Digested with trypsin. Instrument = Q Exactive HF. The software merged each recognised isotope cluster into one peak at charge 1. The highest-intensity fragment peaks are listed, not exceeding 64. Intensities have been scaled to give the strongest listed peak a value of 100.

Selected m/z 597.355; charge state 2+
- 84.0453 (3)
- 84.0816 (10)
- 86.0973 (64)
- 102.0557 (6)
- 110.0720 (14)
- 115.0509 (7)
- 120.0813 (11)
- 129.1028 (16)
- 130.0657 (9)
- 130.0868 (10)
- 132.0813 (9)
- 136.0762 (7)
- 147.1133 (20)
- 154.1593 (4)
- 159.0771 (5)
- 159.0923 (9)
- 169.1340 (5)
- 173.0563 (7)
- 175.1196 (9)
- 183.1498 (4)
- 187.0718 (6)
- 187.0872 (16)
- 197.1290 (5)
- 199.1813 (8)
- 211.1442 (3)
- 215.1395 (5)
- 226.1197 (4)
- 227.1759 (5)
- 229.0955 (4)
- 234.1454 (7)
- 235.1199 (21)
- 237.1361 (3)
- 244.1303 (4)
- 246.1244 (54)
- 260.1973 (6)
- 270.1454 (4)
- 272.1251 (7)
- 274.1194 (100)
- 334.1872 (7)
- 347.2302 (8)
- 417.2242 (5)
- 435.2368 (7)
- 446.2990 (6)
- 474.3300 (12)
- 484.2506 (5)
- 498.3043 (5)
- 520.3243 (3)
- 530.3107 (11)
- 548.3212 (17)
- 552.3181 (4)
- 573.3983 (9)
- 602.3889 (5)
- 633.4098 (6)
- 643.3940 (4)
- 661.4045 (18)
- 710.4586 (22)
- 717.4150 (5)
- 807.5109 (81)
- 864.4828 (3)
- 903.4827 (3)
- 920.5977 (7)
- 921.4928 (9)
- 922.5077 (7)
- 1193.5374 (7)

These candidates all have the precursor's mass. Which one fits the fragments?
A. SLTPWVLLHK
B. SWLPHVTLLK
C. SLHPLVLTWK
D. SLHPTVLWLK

Answer: B (SWLPHVTLLK). Per candidate, the matched b and y ions number 1 for A, 8 for B, 3 for C and 3 for D.

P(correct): 99%
Ions assigned: 147.1133 is y1 +K, 260.1973 is y2 +L, 474.3300 is y4 +TL, 573.3983 is y5 +V, 710.4586 is y6 +H, 807.5109 is y7 +P, 920.5977 is y8 +L, 274.1194 is b2 +SW, 129.1028 is y1-H2O, 130.0868 is y1-NH3, 246.1244 is a2, 183.1498 is internal LP-CO, 197.1290 is internal TL-H2O, 199.1813 is internal LL-CO, 211.1442 is internal LP, 215.1395 is internal TL, 227.1759 is internal LL, 235.1199 is internal PH, 237.1361 is internal HV, 334.1872 is internal PHV, 435.2368 is internal PHVT, 548.3212 is internal PHVTL, 661.4045 is internal PHVTLL, 84.0816 is immonium K-NH3, 86.0973 is immonium L/I, 110.0720 is immonium H, 159.0923 is immonium W